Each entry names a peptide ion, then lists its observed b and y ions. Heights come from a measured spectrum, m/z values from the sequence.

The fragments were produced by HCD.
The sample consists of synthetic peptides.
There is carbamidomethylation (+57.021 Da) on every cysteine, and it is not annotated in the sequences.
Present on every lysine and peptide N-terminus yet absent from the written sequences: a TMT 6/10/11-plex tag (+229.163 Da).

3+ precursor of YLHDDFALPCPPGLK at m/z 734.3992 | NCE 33
322.221 160 y4²⁺
370.747 999 y5²⁺
376.276 80 y1
379.705 60 b4²⁺
393.234 20 b1
437.219 450 b5²⁺
450.762 30 y6²⁺
489.360 30 y2
499.289 70 y7²⁺
506.318 50 b2
510.753 519 b6²⁺
546.272 809 b7²⁺
546.381 100 y3
555.831 20 y8²⁺
602.814 80 b8²⁺
643.434 230 y4
740.487 599 y5
758.403 40 b4
873.430 60 b5
900.517 50 y6
997.570 180 y7
1020.499 50 b6
1091.536 130 b7
1204.620 110 b8

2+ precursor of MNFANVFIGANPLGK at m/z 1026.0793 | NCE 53
361.211 819 b1
376.276 100 y1
433.297 180 y2
475.254 999 b2
546.381 40 y3
622.322 480 b3
643.434 60 y4
693.359 300 b4
807.402 360 b5
906.471 50 b6

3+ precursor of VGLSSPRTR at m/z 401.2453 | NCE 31
175.119 999 y1
265.164 202 y4²⁺
276.167 170 y2
308.680 74 y5²⁺
329.239 96 b1
352.196 117 y6²⁺
386.260 882 b2
408.738 53 y7²⁺
437.249 542 y8²⁺
463.785 85 b7²⁺
499.344 670 b3
529.320 106 y4
586.376 531 b4
616.353 64 y5
673.408 181 b5
703.385 128 y6
873.490 138 y8

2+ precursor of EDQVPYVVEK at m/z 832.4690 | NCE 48
359.213 230 b1
376.276 180 y1
474.240 999 b2
505.318 90 y2
602.298 390 b3
604.387 60 y3
701.367 80 b4
703.455 20 y4
798.419 10 b5
961.483 10 b6
963.571 20 y6

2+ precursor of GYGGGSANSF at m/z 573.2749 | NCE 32
166.086 350 y1
253.118 330 y2
507.276 80 b3
564.298 320 b4
621.319 360 b5
708.351 889 b6
779.389 999 b7
893.431 789 b8
980.464 90 b9

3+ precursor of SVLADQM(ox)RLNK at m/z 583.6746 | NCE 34
490.319 400 y2
517.803 999 y6²⁺
529.355 200 b3
603.403 200 y3
715.419 799 b5

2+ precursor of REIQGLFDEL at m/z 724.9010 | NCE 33
132.102 20 y1
261.145 10 y2
376.171 20 y3
386.271 20 b1
407.243 40 b5²⁺
463.785 130 b6²⁺
515.314 30 b2
523.240 10 y4
537.319 120 b7²⁺
594.832 999 b8²⁺
628.398 30 b3
659.354 400 b9²⁺
756.457 30 b4
813.478 20 b5
926.562 70 b6
1073.630 30 b7
1188.657 50 b8

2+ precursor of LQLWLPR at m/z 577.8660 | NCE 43
175.119 310 y1
272.172 509 y2
343.254 350 b1
385.256 120 y3
471.313 849 b2
571.335 130 y4
584.397 999 b3
684.419 130 y5
770.476 440 b4
812.478 150 y6
883.560 120 b5

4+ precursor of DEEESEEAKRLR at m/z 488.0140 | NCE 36
175.119 769 y1
288.203 140 y2
291.538 549 y5³⁺
334.552 719 y6³⁺
345.197 270 b1
377.566 100 y7³⁺
406.577 999 y8³⁺
436.803 170 y5²⁺
449.591 420 y9³⁺
474.240 719 b2
492.605 200 y10³⁺
501.324 290 y6²⁺
535.620 270 y11³⁺
554.618 300 b10³⁺
565.846 140 y7²⁺
592.312 280 b11³⁺
603.282 989 b3
609.362 599 y8²⁺
673.883 160 y9²⁺
732.325 609 b4